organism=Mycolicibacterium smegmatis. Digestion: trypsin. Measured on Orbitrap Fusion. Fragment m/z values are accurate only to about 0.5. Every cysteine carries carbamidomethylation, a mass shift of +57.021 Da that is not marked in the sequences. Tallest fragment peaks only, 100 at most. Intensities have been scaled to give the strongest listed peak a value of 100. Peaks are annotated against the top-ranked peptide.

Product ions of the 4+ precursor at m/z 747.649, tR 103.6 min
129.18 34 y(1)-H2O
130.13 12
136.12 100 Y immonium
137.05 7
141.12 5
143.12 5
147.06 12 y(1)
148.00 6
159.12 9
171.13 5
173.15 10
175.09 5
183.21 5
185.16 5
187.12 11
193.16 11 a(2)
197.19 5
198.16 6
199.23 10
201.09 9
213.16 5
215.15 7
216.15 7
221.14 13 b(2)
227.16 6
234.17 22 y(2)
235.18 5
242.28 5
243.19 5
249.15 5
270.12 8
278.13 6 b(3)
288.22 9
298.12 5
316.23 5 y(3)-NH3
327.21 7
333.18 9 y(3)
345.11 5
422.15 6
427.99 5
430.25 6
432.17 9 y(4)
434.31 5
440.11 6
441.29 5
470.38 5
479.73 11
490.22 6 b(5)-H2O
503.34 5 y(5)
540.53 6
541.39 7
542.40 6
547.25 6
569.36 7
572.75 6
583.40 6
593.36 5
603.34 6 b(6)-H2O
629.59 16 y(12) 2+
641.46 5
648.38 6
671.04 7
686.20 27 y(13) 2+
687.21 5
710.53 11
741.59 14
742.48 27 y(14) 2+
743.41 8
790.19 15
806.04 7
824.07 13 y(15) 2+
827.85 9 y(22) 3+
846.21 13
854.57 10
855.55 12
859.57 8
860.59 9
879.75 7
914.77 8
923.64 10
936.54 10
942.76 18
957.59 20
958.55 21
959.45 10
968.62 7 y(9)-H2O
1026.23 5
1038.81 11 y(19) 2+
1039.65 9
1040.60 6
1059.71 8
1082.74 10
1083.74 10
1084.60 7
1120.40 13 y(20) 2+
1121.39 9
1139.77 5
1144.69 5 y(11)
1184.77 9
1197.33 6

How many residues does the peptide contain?
Its length is 27 residues.

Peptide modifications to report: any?
None.

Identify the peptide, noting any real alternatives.
YGGTEIKYNGEEYLILSARDVLAVVSK [confident]

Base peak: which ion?
The peak at m/z 136.12 is Y immonium: the immonium ion of tyrosine.